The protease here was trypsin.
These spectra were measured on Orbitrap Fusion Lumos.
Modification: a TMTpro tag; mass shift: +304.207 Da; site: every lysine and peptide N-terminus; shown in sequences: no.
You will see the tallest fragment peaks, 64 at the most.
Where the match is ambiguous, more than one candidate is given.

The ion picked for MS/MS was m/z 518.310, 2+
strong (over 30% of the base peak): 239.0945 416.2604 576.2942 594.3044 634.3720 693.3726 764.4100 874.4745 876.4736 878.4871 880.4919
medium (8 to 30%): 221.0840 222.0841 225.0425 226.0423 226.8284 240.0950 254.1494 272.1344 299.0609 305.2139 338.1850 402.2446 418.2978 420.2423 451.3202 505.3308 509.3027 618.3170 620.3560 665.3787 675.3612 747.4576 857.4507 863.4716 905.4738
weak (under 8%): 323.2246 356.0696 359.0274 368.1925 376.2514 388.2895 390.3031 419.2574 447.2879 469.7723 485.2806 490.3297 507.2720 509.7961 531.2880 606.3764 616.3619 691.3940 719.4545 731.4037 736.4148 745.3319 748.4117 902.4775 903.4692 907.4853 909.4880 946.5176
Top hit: LSN[Deamidated]AGIR (low, 40%); alternatively LSDGALR (very low, 30%)
More than one peptide fits the precursor and some of the fragments.
Measured neutral mass: 1034.605 Da
Ions assigned, taking the likeliest candidate:
- 305.2139: intact tag
- 390.3031: a1
- 416.2604: y4
- 418.2978: b1
- 505.3308: b2
- 509.3027: parent-H2O^2+
- 509.7961: parent-NH3^2+
- 531.2880: y5
- 618.3170: y6
- 620.3560: b3
- 691.3940: b4
- 748.4117: b5